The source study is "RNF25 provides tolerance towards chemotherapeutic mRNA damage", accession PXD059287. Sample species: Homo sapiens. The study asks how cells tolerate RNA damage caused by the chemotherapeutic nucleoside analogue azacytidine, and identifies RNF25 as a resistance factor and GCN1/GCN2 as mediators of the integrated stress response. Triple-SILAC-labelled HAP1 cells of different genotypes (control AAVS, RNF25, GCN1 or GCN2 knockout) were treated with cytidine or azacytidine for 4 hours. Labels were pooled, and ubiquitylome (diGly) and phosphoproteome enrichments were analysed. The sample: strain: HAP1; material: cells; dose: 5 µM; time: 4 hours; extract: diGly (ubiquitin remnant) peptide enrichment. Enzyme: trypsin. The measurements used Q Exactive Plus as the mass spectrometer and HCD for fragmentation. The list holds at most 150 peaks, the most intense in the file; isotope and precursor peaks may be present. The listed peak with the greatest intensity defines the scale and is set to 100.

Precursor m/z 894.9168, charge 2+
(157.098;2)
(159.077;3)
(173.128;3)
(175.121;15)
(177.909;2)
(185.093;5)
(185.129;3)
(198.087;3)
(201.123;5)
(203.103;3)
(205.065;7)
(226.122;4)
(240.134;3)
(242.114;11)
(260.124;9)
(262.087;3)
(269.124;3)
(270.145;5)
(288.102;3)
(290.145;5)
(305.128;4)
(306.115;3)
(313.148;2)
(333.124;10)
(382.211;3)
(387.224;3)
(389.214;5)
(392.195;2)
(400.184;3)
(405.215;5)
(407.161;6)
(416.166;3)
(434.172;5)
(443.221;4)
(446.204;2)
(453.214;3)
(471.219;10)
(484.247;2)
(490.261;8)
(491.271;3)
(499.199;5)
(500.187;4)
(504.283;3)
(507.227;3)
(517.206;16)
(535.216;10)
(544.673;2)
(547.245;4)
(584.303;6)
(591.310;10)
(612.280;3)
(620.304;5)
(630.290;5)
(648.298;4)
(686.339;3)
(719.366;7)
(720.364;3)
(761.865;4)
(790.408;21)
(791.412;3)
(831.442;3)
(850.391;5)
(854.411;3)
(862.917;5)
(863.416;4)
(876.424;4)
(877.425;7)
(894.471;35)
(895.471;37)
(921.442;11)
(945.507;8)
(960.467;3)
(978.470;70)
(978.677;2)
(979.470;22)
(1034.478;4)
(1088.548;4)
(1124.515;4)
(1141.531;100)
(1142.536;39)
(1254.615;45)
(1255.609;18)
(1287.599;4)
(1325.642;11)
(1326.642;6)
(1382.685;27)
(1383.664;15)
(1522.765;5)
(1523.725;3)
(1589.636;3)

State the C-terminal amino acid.
It is arginine (R).

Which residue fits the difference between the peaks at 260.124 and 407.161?
A difference of 147.037 is observed; it matches methionine (M) with oxidation, residue mass 147.035.

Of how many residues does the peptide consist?
Residue count: 17.

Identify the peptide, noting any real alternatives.
TTGM[Oxidation]GAIYGMAQTTVDR - 0.99

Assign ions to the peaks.
int TG at 159.077, int TV-CO at 173.128, y1 at 175.121, b2-H2O at 185.093, int AI at 185.129, int TV at 201.123, b2 at 203.103, int GM[Oxidation] at 205.065, b3-H2O at 242.114, b3 at 260.124, int GM[Oxidation]G at 262.087, y2 at 290.145, int GM[Oxidation]GA at 333.124, y3 at 389.214, b5-CH4SO at 400.184, int GAIY at 405.215, b4 at 407.161, b6-CH4SO at 471.219, y4 at 490.261, a6 at 507.227, b6-H2O at 517.206, b6 at 535.216, b7-CH4SO at 584.303, y5 at 591.310, a7 at 620.304, b7-H2O at 630.290, b7 at 648.298, y6 at 719.366, y6+i at 720.364, y7 at 790.408, y7+i at 791.412, b9-H2O at 850.391, precursor-CH4SO²⁺ at 862.917, precursor-CH4SO²⁺+i at 863.416, y8 at 921.442, y9-H2O at 960.467, y9 at 978.470, y9+i at 979.470, y10-NH3 at 1124.515, y10 at 1141.531, y10+i at 1142.536, y11 at 1254.615, y11+i at 1255.609, y12 at 1325.642, y12+i at 1326.642, y13 at 1382.685

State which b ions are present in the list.
b2, b3, b4, b6 and b7.

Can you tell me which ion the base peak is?
The ion at m/z 1141.531 is y10, corresponding to the last 10 residues (YGMAQTTVDR), charge 1+.

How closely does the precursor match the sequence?
Referenced to the computed m/z of 894.9164, the error is +0.5 ppm.

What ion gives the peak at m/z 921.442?
The annotation at m/z 921.442 is y8, which stands for the last 8 residues (MAQTTVDR), charge 1+.